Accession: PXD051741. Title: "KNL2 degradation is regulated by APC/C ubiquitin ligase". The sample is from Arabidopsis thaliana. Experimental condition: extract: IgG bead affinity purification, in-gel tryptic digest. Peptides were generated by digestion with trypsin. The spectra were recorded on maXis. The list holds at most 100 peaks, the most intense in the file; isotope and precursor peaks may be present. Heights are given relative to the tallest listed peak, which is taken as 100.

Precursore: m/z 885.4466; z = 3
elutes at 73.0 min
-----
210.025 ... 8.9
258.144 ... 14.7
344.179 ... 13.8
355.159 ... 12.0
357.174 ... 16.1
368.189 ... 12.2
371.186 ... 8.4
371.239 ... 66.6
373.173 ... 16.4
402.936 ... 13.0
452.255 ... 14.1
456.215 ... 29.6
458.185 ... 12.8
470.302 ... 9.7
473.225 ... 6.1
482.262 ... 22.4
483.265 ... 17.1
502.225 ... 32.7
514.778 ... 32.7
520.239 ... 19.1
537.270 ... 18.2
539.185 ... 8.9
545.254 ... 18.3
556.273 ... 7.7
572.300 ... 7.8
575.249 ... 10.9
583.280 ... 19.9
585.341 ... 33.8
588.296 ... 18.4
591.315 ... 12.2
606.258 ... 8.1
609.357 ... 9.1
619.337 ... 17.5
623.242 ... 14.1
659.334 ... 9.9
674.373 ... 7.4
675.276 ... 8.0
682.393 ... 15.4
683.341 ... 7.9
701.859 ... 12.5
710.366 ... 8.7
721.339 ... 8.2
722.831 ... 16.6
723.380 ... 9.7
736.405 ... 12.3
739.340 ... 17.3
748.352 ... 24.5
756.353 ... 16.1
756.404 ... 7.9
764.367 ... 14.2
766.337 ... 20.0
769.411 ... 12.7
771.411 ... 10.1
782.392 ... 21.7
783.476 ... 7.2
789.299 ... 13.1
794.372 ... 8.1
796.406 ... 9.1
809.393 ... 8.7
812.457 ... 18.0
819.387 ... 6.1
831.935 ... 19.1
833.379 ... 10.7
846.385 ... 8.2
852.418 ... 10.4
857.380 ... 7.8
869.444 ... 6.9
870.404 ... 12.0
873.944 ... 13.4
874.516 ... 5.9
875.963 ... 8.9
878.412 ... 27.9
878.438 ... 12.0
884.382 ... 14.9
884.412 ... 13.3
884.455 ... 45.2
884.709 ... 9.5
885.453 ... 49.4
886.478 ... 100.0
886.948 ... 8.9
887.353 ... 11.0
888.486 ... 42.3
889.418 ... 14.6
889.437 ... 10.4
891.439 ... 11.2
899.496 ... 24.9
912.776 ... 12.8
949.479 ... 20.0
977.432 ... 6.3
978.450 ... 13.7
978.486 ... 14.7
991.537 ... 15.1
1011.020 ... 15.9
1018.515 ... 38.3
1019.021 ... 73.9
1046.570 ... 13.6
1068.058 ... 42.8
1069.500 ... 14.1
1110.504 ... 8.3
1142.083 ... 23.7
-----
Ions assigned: 371.239 (y3); 470.302 (y4); 585.341 (y5); 812.457 (y7); 899.496 (y8); 1046.570 (y9); 1018.515 (y17++); 1068.058 (y18++); 373.173 (b4); 520.239 (b5); 748.352 (b7); 878.412 (b15++); 514.778 (y9-H2O++); 572.300 (y10-NH3++); 355.159 (b4-H2O); 502.225 (b5-H2O); 537.270 (b10-NH3++); 659.334 (b12-NH3++); 739.340 (b13-NH3++); 258.144 (a3); 885.453 (parent+++); 344.179 (internal-ETL); 1019.021 (y17++ isotope)
Suggested sequence: N(+0.98)GLSFVETLKPFC(+57.02)NFSNIDVPVR (90%)
Modifications: deamidation on N1 and carbamidomethylation on C13
Elemental formula: C120H184N30O36S
Calculated monoisotopic mass: 2653.3210 Da
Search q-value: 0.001
Measured neutral mass: 2653.318 Da